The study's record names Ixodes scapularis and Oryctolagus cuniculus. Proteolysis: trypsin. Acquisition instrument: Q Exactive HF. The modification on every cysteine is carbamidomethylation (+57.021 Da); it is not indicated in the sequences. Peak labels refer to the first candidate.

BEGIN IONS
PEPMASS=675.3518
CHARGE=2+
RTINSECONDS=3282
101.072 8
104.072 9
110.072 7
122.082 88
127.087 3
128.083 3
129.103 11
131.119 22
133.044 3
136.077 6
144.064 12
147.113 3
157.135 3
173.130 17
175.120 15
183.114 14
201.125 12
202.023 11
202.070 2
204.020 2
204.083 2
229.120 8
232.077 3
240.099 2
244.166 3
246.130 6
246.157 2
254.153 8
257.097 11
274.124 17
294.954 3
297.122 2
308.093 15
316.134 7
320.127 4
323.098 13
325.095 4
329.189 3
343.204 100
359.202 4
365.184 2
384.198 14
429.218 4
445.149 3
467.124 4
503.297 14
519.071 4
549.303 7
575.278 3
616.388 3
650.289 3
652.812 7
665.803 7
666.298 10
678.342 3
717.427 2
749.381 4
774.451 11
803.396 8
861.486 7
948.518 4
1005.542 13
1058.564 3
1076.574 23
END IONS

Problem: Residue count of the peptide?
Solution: Residue count: 14.

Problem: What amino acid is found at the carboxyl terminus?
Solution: Arginine, R.

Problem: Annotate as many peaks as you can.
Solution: {"y1 +R": 175.120, "y2 +A": 246.157, "y5 +GTV": 503.297, "y6 +I": 616.388, "y7 +T": 717.427, "y8 +G": 774.451, "y9 +S": 861.486, "y10 +S": 948.518, "y11 +G": 1005.542, "y12 +A": 1076.574, "b2 +LC": 274.124, "y12-H2O": 1058.564, "a2": 246.130, "immonium C(cam)": 133.044}

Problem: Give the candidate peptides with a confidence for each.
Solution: LCAGSSGTIGTVAR
ID confidence: 99%
Other possibilities: none

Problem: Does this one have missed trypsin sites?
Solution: The peptide contains none.

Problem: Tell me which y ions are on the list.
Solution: y1, y2, y5, y6, y7, y8, y9, y10, y11 and y12.

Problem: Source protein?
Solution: Secreted protein, putative (8054015, B7PNT2, Ixodes scapularis), residues 73 to 86.